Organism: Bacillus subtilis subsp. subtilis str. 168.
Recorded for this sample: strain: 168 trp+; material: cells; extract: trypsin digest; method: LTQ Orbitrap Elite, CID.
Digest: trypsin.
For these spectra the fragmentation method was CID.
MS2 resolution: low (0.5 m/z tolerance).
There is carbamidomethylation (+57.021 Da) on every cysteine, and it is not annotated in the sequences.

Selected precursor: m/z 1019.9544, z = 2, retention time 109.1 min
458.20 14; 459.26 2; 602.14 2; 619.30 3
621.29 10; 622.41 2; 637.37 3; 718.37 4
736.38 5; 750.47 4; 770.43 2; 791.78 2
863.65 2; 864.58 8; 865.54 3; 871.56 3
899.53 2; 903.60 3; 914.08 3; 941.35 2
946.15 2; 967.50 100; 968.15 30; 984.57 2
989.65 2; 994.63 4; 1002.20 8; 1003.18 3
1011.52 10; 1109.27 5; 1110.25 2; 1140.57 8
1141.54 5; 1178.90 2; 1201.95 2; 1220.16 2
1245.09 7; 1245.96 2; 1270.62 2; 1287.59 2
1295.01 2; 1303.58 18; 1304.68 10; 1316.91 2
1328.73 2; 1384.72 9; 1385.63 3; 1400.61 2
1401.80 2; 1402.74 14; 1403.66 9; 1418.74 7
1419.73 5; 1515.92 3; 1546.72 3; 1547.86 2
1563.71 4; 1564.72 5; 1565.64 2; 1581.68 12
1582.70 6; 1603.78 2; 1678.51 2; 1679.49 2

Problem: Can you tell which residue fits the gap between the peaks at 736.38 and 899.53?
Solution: Delta = 163.15; match: tyrosine (Y) (residue mass 163.06).

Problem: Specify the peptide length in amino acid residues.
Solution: The peptide is 17 residues long.

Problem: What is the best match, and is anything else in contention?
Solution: GYDTSIVYEFNEYPDAR (0.99)

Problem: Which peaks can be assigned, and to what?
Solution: y4 = 458.20 | y4 isotope = 459.26 | b6-H2O = 619.30 | y5 = 621.29 | y5 isotope = 622.41 | b6 = 637.37 | b7-H2O = 718.37 | b7 = 736.38 | y6 = 750.47 | y7 = 864.58 | y7 isotope = 865.54 | a8 = 871.56 | b8 = 899.53 | y8-NH3 = 994.63 | y8 = 1011.52 | y9 = 1140.57 | y9 isotope = 1141.54 | y10 = 1303.58 | y10 isotope = 1304.68 | y11-H2O = 1384.72 | b12-H2O = 1400.61 | b12-NH3 = 1401.80 | y11 = 1402.74 | y11 isotope = 1403.66 | b12 = 1418.74 | b12 isotope = 1419.73 | y12 = 1515.92 | b13-H2O = 1563.71 | b13-NH3 = 1564.72 | b13-NH3 isotope = 1565.64 | b13 = 1581.68 | b13 isotope = 1582.70

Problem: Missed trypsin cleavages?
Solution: Zero missed sites.